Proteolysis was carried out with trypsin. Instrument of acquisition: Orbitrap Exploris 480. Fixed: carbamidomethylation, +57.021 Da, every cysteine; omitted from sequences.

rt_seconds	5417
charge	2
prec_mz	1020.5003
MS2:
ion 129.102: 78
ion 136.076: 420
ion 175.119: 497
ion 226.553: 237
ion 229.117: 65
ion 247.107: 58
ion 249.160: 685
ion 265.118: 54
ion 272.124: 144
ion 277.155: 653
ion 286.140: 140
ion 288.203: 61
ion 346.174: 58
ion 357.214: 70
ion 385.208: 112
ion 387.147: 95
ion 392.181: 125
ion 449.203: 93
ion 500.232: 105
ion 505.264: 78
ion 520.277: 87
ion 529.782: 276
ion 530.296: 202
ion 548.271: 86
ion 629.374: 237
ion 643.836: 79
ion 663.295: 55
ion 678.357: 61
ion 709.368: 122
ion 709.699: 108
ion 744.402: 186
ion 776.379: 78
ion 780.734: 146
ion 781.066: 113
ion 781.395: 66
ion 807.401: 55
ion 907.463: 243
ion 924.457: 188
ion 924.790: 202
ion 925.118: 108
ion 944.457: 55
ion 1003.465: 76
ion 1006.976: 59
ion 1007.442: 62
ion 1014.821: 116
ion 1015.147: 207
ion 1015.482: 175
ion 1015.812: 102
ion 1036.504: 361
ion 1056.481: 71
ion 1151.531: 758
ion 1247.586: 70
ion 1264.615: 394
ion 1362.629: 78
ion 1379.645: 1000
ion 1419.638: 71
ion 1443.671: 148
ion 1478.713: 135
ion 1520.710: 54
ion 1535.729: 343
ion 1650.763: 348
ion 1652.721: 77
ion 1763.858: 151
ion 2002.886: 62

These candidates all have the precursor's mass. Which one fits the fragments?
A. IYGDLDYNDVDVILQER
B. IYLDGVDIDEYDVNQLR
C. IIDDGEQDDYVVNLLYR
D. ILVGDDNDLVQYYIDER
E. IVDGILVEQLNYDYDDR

It's B: IYLDGVDIDEYDVNQLR. Matched b and y ions per candidate: 5 for A, 16 for B, 2 for C, 1 for D and 2 for E.

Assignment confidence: near certain
Interpreted peaks: 136.076 = imm Y; 175.119 = y1; 229.117 = internal LD; 249.160 = a2; 272.124 = internal DGV; 277.155 = b2; 286.140 = internal LDG; 288.203 = y2; 385.208 = internal LDGV; 392.181 = internal YLD; 449.203 = internal YLDG; 505.264 = b4; 629.374 = y5; 744.402 = y6; 776.379 = b7; 907.463 = y7; 1036.504 = y8; 1151.531 = y9; 1247.586 = y10-NH3; 1264.615 = y10; 1362.629 = y11-NH3; 1379.645 = y11; 1478.713 = y12; 1535.729 = y13; 1650.763 = y14; 1763.858 = y15